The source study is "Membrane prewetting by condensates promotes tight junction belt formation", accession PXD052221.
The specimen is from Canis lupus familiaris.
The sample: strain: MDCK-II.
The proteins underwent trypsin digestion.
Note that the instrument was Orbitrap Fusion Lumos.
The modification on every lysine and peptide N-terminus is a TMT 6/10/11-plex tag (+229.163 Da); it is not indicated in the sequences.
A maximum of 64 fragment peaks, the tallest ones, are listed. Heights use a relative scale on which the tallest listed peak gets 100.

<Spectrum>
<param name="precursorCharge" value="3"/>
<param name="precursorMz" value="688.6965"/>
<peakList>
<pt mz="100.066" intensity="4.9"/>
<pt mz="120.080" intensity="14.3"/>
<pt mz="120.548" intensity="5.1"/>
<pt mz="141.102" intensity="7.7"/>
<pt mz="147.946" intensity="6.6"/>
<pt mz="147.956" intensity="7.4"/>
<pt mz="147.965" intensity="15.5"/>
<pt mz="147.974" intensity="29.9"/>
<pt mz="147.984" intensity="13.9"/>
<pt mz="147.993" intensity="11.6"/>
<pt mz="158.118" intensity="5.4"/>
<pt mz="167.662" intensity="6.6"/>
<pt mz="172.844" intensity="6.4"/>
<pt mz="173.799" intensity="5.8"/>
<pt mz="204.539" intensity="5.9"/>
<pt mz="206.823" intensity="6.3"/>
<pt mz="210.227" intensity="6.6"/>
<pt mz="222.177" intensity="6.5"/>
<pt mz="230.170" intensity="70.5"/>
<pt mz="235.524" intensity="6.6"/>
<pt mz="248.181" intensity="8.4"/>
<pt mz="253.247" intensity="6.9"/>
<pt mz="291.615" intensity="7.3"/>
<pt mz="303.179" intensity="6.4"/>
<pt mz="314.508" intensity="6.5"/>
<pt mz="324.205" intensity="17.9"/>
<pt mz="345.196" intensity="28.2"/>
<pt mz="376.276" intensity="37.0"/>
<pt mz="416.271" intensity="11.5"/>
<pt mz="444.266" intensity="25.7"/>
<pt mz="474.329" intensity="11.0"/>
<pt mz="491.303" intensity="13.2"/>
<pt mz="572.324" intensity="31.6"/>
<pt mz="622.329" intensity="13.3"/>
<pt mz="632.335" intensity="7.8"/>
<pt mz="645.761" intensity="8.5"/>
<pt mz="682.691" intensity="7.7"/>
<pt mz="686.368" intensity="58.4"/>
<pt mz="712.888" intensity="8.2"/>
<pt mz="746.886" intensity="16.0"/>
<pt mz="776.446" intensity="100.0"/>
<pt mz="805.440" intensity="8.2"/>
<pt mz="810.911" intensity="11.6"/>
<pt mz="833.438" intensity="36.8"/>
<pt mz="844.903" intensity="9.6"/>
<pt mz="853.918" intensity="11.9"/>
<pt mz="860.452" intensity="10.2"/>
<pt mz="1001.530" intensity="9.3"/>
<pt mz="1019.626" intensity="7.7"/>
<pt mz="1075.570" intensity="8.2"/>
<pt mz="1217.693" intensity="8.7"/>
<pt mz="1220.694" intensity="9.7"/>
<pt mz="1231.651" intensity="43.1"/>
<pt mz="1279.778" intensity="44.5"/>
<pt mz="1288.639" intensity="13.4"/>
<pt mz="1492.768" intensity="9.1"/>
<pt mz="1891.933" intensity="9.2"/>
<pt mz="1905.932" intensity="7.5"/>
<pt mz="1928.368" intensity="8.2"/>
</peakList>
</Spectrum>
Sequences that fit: {"DVQNFPAATDERDK": 0.99}
Modified residues: only the fixed ones | Precursor mass error: -0.6 ppm | Explained intensity: 62% | Protein's organism: Canis lupus | Neutral mass: 2063.068 Da
Annotated peaks: 120.080 F immonium; 230.170 tag ion; 324.205 y3(2+); 345.196 b1; 376.276 y1; 416.271 a2; 444.266 b2; 491.303 y2; 572.324 b3; 682.691 parent-H2O(3+); 686.368 b4; 746.886 y11(2+); 776.446 y4; 805.440 a5; 810.911 y12(2+); 833.438 b5; 844.903 b13(2+); 860.452 y13(2+); 1001.530 b7; 1231.651 y9; 1288.639 b10; 1492.768 y11